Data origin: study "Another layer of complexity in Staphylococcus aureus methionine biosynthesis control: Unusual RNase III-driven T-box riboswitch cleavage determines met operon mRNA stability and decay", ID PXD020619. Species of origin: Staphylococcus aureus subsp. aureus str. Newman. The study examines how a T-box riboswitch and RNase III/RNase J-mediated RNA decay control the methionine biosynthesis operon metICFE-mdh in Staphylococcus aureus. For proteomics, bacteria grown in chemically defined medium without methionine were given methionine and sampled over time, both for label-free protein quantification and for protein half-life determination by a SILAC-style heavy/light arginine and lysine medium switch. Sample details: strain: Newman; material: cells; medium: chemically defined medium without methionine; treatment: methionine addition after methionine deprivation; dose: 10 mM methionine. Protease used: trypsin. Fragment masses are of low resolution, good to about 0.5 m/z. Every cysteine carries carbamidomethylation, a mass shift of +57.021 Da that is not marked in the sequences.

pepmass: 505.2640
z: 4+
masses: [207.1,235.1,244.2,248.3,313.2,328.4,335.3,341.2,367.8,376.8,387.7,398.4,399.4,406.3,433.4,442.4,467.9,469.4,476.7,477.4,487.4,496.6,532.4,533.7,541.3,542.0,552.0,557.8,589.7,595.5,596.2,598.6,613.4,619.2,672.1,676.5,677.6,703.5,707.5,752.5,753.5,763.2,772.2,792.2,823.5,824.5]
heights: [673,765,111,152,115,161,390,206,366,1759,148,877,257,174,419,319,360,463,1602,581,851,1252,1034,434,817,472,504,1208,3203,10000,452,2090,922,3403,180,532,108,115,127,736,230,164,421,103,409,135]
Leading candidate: YALKEAFNESIPHTIER
Confidence: 50%
Other possibilities: YALKEAFNESIPHTLER, 50%
Precursor neutral mass: 2017.027 Da
Identified fragments, taking the likeliest candidate:
* 752.5 = y6
* 376.8 = y6++
* 433.4 = y7++
* 476.7 = y8++
* 541.3 = y9++
* 598.6 = y10++
* 772.2 = y13++
* 557.8 = y14+++
* 595.5 = y15+++
* 619.2 = y16+++
* 235.1 = b2
* 676.5 = b6
* 823.5 = b7
* 469.4 = b8++
* 467.9 = y8-H2O++
* 532.4 = y9-H2O++
* 207.1 = a2
* 589.7 = y10-H2O++ or y15-H2O+++
* 613.4 = y16-H2O+++ or y16-NH3+++
* 677.6 = b6 iso1
* 753.5 = y6 iso1
* 824.5 = b7 iso1